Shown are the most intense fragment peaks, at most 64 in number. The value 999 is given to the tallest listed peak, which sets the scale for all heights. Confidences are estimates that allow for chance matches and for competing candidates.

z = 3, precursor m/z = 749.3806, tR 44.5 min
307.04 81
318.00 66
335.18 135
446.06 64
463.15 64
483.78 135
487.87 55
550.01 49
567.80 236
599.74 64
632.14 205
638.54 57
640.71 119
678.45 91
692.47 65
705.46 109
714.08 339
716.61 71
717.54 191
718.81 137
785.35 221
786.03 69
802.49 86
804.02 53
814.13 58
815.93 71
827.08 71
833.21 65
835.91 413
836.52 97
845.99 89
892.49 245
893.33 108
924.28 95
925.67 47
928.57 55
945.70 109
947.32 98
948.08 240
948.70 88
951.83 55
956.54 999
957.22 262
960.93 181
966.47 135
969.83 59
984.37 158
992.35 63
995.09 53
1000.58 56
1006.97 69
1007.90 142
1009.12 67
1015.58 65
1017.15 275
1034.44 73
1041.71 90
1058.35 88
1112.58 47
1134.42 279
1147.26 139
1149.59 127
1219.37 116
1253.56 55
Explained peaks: {"y8": 966.47, "y10 +PA": 1134.42, "y10++": 567.80, "y14++": 785.35, "y15++ +T": 835.91, "y16++ +L": 892.49, "y17++ +Q": 956.54, "y18+++ +Y": 692.47, "b2 +[+57.0215]-NY": 335.18, "b3 +Q": 463.15, "b8": 984.37, "b9 +K": 1112.58, "b11++ +PA": 640.71, "b2-NH3": 318.00, "b3-NH3": 446.06, "b18-H2O++": 1041.71, "a2": 307.04}
Candidates, best first:
1) [+57.0215]-NYQLTSGYKPAPM[+15.9949]DLSFIK - 0.30
Measured neutral mass: 2245.120 Da

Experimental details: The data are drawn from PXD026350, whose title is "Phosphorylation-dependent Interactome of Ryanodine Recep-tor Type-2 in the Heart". Organism: Mus musculus. Sample conditions: material: heart ventricle lysate. Peptides were produced with trypsin as the protease. Note that the data were acquired on LTQ Orbitrap Discovery with CID fragmentation. Expect fragment mass errors of up to 0.5 m/z.